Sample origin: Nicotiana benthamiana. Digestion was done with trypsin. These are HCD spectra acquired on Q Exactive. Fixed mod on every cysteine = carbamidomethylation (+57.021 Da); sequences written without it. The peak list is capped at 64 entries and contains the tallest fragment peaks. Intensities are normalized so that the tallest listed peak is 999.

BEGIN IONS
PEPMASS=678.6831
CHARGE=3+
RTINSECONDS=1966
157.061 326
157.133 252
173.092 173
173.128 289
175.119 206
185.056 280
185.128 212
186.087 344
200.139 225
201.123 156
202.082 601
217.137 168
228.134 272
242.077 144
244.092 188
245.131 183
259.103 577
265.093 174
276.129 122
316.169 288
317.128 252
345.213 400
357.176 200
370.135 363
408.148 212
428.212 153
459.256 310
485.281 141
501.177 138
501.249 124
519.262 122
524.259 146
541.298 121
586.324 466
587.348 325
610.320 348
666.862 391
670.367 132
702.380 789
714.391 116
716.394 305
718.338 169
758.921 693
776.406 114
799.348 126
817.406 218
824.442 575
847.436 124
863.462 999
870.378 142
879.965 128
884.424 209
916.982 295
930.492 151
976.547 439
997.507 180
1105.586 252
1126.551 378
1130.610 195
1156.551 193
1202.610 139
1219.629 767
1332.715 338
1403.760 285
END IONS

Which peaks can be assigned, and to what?
y3 +PTK = 345.213 | y4 +N = 459.256 | y5 +K = 587.348 | y6 +E = 716.394 | y7 +F = 863.462 | y8 +I = 976.547 | y9 +E = 1105.586 | y10 +N = 1219.629 | y10++ = 610.320 | y11 +I = 1332.715 | y11++ = 666.862 | y12 +A = 1403.760 | y12++ = 702.380 | y13++ +L = 758.921 | y14++ +M = 824.442 | y16++ +GQ = 916.982 | b2 +SN = 202.082 | b3 +G = 259.103 | y10-NH3 = 1202.610 | y15-NH3++ = 879.965 | b2-NH3 = 185.056 | b3-NH3 = 242.077 | b4-NH3 = 370.135 | b5-NH3 = 501.177 | int LA-CO = 157.133 | int LA = 185.128 | int GQ = 186.087 | int IN-CO = 200.139 | int ML-CO = 217.137 | int IN = 228.134 | int NE = 244.092 | int ML = 245.131 | int MLA = 316.169 | int GQM = 317.128 | int INE = 357.176 | int AINE = 428.212

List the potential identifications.
SNGQMLAINEIFEKNPTK
Est. probability: 99%

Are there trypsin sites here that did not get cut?
The chain stayed uncut after K14, which makes 1.

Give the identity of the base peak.
m/z 863.462 corresponds to y7, i.e. the last 7 residues (FEKNPTK), charge 1+.

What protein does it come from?
60S ribosomal protein L18a (LOC104210311, A0A1U7V5H1, Nicotiana sylvestris), residues 56 to 73 (shared; other genes: 3).

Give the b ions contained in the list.
b2 and b3.